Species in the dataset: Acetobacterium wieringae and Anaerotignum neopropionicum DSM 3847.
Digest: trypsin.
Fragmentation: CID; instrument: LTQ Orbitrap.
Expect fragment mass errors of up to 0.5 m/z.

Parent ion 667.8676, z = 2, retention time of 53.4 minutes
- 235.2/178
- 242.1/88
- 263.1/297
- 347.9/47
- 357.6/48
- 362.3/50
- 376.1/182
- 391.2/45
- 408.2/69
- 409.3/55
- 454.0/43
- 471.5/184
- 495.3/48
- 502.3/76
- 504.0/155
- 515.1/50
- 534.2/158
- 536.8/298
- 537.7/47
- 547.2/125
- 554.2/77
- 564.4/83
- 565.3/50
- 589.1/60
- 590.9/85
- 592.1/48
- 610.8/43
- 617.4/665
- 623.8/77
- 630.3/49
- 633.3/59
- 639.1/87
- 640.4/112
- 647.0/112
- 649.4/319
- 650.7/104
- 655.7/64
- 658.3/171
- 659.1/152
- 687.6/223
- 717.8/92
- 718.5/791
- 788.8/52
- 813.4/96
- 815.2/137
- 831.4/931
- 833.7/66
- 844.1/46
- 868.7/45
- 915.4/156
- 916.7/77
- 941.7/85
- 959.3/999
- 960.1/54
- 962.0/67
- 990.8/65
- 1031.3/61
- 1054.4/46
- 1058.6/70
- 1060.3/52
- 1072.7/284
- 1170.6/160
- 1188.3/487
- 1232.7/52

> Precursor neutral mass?
The calculation (m/z − 1.00728) × 2 returns 1333.721 Da.

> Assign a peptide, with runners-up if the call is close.
DFLQITDELLK
Chance of being right: 0.99

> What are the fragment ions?
502.3 is y4+; 617.4 is y5+ +D; 718.5 is y6+ +T; 831.4 is y7+ +I; 959.3 is y8+ +Q; 1072.7 is y9+ +L; 536.8 is y9++; 263.1 is b2+ +DF; 376.1 is b3+ +L; 504.0 is b4+ +Q; 1188.3 is b10+; 242.1 is y2-H2O+; 813.4 is y7-H2O+; 815.2 is b7-H2O+; 1170.6 is b10-H2O+; 235.2 is a2+

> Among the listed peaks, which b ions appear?
b2, b3, b4 and b10.

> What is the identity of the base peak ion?
The peak at m/z 959.3 is y8+: the last 8 residues (QITDELLK), charge 1+.

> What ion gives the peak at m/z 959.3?
m/z 959.3 is labelled y8+, which refers to the last 8 residues (QITDELLK), charge 1+.

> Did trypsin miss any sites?
Missed sites: 0.